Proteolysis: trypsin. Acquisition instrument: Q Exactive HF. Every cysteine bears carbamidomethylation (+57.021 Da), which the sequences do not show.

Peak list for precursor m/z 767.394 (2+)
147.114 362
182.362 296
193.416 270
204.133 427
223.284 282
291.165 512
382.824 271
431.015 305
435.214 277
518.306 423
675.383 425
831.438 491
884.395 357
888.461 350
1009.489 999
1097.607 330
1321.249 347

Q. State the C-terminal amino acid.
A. K, lysine.

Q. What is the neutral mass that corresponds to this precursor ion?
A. Taking the proton mass 1.00728 off the m/z and then multiplying by 2 gives 1532.773 Da.

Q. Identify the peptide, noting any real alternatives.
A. RVVYNAQGPNGSSGK
Confidence: 99%
Other candidates: n/a

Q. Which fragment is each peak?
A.
* 291.165 = y3
* 831.438 = b7
* 204.133 = y2
* 518.306 = b4
* 147.114 = y1
* 888.461 = b8
* 435.214 = y5